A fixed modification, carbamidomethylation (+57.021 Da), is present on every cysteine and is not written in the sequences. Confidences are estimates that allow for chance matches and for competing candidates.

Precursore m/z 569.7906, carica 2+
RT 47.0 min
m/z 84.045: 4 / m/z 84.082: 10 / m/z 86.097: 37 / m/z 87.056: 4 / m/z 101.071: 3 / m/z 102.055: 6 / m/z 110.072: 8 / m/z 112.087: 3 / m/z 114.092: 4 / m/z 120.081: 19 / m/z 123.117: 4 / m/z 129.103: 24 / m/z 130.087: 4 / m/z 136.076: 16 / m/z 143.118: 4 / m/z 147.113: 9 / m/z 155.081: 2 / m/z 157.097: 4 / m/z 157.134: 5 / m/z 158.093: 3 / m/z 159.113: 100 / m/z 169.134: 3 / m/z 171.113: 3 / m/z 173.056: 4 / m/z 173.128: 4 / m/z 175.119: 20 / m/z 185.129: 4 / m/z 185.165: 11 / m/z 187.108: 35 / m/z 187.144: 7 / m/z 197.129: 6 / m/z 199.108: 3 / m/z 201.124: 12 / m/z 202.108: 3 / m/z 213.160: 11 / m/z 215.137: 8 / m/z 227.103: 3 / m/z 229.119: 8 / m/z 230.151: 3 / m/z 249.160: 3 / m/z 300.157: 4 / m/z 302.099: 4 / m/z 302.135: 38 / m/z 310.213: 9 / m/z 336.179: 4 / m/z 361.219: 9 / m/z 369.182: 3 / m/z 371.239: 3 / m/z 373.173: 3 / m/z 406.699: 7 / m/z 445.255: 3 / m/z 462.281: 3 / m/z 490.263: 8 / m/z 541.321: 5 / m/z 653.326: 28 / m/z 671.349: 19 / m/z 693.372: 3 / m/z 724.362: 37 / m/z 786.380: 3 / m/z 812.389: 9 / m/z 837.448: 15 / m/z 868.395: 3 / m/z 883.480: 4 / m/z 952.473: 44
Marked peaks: 175.119 = y1 +R; 361.219 = y3 +SV; 490.263 = y4 +E; 653.326 = y5 +Y; 724.362 = y6 +A; 837.448 = y7 +L; 952.473 = y8 +D; 187.108 = b2 +SV; 302.135 = b3 +D; 158.093 = y1-17; 159.113 = a2; 157.134 = internal LA-28; 185.129 = internal LA; 201.124 = internal DL-28; 229.119 = internal DL; 300.157 = internal DLA; 84.045 = imm. E-18; 86.097 = imm. L/I; 102.055 = imm. E; 112.087 = imm. R-17; 136.076 = imm. Y
Peptide call: SVDLAYESVR (very strong)
Precursor mass error: +0.0 ppm | Matched intensity: 63% | Bond coverage: 7 of 9 | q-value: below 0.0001 | Species: Ectocarpus siliculosus | Precursor neutral mass: 1137.567 Da

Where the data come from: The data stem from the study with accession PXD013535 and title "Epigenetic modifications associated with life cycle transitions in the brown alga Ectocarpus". The sample was sourced from Ectocarpus siliculosus. Sample details: strain: Ec32; material: histones from isolated nuclei; extract: acid-extracted histones, SDS-PAGE gel band, protease digest. Digestion protease: trypsin. Which instrument and fragmentation? Q Exactive HF-X and HCD.